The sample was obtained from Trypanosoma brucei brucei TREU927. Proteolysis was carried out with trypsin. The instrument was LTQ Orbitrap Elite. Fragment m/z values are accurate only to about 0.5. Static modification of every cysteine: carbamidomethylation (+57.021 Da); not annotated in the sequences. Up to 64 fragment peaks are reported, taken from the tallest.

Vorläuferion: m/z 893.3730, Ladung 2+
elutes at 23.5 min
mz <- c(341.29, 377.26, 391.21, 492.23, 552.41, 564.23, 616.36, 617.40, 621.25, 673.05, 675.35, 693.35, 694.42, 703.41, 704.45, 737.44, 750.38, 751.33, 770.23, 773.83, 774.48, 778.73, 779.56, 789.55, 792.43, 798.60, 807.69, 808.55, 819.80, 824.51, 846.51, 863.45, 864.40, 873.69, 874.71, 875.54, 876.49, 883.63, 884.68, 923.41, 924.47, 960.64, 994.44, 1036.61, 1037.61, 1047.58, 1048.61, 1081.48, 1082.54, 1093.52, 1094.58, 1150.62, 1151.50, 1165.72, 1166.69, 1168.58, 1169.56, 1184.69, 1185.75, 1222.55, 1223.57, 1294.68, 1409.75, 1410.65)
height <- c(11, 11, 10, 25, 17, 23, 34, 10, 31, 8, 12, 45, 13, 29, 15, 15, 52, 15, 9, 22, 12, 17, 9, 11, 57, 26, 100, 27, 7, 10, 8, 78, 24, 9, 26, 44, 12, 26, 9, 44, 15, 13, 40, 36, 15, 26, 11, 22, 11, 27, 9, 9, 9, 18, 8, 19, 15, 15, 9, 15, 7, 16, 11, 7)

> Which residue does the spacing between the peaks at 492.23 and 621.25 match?
That is a gap of 129.02, so it matches glutamate (E) (residue mass 129.04).

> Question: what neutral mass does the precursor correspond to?
The m/z less the proton mass (1.00728), all multiplied by 2, is 1784.731 Da.

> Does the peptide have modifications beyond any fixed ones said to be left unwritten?
Yes, it is modified: cyclisation to pyroglutamate on the N-terminus.

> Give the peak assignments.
{"b3": 377.26, "b4": 492.23, "y4": 564.23, "b5": 621.25, "y5-H2O": 675.35, "y5": 693.35, "y5 isotope": 694.42, "b6": 750.38, "b6 isotope": 751.33, "y6": 792.43, "b7": 863.45, "b7 isotope": 864.40, "y7": 923.41, "y7 isotope": 924.47, "b8": 994.44, "y8": 1036.61, "y8 isotope": 1037.61, "b9": 1093.52, "b9 isotope": 1094.58, "y9": 1165.72, "y9 isotope": 1166.69, "b10": 1222.55, "b10 isotope": 1223.57, "y10": 1294.68, "y11": 1409.75, "y11 isotope": 1410.65}

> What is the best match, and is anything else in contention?
- (-17.03)-QQHDEELMVECQEK | confident

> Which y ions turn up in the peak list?
y4, y5, y6, y7, y8, y9, y10 and y11.